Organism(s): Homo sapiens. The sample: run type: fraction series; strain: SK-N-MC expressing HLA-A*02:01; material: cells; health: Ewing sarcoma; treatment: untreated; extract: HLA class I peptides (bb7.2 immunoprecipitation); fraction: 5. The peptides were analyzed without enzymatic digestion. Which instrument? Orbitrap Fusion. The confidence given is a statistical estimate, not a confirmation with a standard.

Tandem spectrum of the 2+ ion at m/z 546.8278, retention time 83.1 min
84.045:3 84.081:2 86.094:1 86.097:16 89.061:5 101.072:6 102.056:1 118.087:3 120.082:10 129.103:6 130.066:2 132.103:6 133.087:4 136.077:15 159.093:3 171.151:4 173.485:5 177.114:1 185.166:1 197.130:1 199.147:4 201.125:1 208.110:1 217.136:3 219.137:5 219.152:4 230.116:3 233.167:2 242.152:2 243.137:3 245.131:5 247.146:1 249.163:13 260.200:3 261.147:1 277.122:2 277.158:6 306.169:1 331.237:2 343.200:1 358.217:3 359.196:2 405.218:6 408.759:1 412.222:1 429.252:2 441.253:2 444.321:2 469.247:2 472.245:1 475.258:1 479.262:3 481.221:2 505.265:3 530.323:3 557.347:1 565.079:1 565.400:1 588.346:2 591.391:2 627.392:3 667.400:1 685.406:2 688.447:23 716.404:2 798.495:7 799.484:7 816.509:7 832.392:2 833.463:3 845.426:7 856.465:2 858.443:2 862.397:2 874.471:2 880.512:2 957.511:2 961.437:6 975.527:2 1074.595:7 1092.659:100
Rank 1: YLQPFLAKL (very strong, 99%)
Modified residues: none
Error: +2.9 ppm
Cleavages seen: 7 of 8
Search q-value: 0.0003
Species: Homo sapiens
Neutral mass: 1091.641 Da
Order taken from the database: Y1-L2
Peak annotations: [(84.045, "imm(Q-NH3)"), (84.081, "imm(K-NH3)"), (86.097, "imm(L/I)"), (101.072, "imm(Q)"), (120.082, "imm(F)"), (132.103, "y1"), (136.077, "imm(Y)"), (249.163, "a2"), (260.200, "y2"), (277.158, "b2"), (331.237, "y3"), (358.217, "internal PFL"), (405.218, "b3"), (408.759, "y7(2+)"), (429.252, "internal PFLA"), (444.321, "y4"), (557.347, "internal PFLAK"), (591.391, "y5"), (688.447, "y6"), (799.484, "y7-NH3"), (816.509, "y7"), (833.463, "b7"), (1092.659, "p")]
Looks chimeric with: VVFEIQGTTV (2+, m/z 546.80): y1 118.087, b2 199.147, y2 219.137, b4 475.258, y5 505.265, b5 588.346, b6 716.404, b8 874.471, b9 975.527